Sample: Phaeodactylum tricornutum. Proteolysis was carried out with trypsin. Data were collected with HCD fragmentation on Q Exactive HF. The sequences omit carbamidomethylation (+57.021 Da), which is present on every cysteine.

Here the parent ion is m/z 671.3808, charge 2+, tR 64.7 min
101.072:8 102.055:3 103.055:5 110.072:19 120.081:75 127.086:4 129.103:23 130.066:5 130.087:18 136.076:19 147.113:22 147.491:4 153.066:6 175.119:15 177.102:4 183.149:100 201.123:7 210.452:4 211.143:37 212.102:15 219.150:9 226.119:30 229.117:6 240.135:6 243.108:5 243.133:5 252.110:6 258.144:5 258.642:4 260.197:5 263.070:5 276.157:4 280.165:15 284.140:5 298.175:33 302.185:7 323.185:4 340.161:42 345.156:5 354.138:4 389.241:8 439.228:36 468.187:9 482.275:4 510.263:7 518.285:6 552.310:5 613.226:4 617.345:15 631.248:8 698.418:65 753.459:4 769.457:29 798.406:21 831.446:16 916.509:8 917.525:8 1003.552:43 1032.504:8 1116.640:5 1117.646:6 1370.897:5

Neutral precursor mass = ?
1340.747 Da, i.e. (m/z − 1.00728) × 2.

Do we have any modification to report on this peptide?
Nope.

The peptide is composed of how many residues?
It has 13 residues.

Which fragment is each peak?
147.11 (y1) | 260.20 (y2) | 698.42 (y6) | 769.46 (y7) | 1003.55 (y9) | 1116.64 (y10) | 226.12 (b3) | 129.10 (y1-H2O) | 130.09 (y1-NH3) | 101.07 (a2) | 280.17 (int PLS-H2O) | 298.18 (int PLS) | 340.16 (int PNQ) | 439.23 (int PNQV) | 552.31 (int PNQVI) | 120.08 (imm(F)) | 1117.65 (y10 M+1)

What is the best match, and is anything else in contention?
GAPLSFAPNQVIK - 0.99

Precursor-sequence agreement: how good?
Since the calculated m/z is 671.3799, the error works out to +1.3 ppm.

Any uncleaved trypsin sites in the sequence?
Zero missed sites.